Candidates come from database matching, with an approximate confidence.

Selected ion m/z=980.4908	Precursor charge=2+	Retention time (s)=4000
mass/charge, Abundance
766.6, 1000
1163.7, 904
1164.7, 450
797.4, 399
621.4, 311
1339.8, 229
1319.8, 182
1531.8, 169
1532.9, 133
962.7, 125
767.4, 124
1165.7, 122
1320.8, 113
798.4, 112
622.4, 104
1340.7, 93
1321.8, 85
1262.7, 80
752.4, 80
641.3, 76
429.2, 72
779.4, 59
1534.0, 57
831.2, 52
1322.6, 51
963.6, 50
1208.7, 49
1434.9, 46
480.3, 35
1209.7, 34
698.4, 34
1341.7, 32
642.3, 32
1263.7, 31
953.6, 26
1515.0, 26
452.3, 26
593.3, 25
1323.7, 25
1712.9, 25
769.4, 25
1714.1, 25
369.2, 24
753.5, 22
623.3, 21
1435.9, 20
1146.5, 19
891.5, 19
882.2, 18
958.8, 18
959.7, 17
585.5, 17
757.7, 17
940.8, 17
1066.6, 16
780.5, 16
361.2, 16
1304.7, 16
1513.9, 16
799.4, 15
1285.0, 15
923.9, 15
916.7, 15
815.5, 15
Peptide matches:
1. IGEEPN(+0.98)GVPSNLMPYITK	secure
PTMs: deamidation on N6
Formula: C87H138N20O29S
Error: +0.6 ppm
Bond coverage: 9 of 17
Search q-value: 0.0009
Protein match: UDP-glucose 4-epimerase (galE, Q183E8)
Location: 188-205
Protein's organism: Clostridioides difficile
Order not fixed by the main ion series: I1-E3, P9-L12, P14-I16, T17-K18
Ion assignments:
| m/z | ion |
|---|---|
| 621.4 | y5+ |
| 752.4 | y6+ |
| 1163.7 | y10+ |
| 1262.7 | y11+ |
| 1319.8 | y12+ |
| 1434.9 | y13+ |
| 1531.8 | y14+ |
| 766.6 | y14++ |
| 831.2 | y15++ |
| 429.2 | b4+ |
| 641.3 | b6+ |
| 698.4 | b7+ |
| 797.4 | b8+ |
| 1208.7 | b12+ |
| 1339.8 | b13+ |
| 1712.9 | b16+ |
| 962.7 | y8-NH3+ |
| 1513.9 | y14-H2O+ |
| 779.4 | b8-H2O+ |
| 769.4 | a8+ |
| 622.4 | y5+ 13C |
| 642.3 | b6+ 13C |
| 753.5 | y6+ 13C |
| 798.4 | b8+ 13C |
| 1164.7 | y10+ 13C |
| 1209.7 | b12+ 13C |
| 1263.7 | y11+ 13C |
| 1320.8 | y12+ 13C |
| 1340.7 | b13+ 13C |
| 1435.9 | y13+ 13C |
| 1532.9 | y14+ 13C |
| 1714.1 | b16+ 13C |

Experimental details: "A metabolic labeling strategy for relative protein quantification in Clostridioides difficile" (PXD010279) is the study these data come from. This sample is of Clostridioides difficile 630 origin. Cytosolic protein from sonicated cells, 14N sample mixed 1:1 with 15N heavy standard, SDS-PAGE with 10 gel slices, in-gel trypsin digestion, iRT peptides; nanoLC C18 80 min gradient, LTQ Orbitrap Velos Pro, top-20 DDA. Enzyme: trypsin. The instrument was LTQ Orbitrap Velos, and the fragmentation method was CID. The fragment scans are low resolution (about ±0.5 m/z).